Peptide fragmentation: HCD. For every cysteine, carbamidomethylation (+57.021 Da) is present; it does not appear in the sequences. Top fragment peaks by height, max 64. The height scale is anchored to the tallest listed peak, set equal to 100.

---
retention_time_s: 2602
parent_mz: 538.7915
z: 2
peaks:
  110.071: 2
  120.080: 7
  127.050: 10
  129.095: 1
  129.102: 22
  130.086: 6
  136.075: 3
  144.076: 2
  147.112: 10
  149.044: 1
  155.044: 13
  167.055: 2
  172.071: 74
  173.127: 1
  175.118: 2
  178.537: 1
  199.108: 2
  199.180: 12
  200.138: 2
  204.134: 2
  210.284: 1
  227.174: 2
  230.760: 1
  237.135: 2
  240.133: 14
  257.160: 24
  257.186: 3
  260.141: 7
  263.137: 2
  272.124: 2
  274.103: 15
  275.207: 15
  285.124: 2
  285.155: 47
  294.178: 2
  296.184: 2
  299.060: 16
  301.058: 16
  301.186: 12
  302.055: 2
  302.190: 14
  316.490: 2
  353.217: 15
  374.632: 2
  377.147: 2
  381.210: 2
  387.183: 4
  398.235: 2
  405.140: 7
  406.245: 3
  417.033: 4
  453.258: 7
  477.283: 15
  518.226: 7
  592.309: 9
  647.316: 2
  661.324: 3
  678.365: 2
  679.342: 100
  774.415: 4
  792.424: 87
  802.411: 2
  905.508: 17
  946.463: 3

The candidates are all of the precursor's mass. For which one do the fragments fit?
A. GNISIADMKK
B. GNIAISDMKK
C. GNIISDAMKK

Candidate C. Ion types: b and y; matched: 9 for A, 8 for B and 12 for C.

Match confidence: 99%
Ions assigned: 129.102 (y1-H2O+); 130.086 (y1-NH3+); 144.076 (a2+); 147.112 (y1+); 155.044 (b2-NH3+); 172.071 (b2+); 199.180 (II-CO internal); 227.174 (II internal); 257.160 (a3+); 260.141 (MK internal); 274.103 (SDA internal); 275.207 (y2+); 285.155 (b3+); 381.210 (b4-NH3+); 387.183 (ISDA internal); 398.235 (b4+); 405.140 (SDAM internal); 406.245 (y3+); 453.258 (y8++); 477.283 (y4+); 592.309 (y5+); 661.324 (y6-H2O+); 679.342 (y6+); 774.415 (y7-H2O+); 792.424 (y7+); 905.508 (y8+)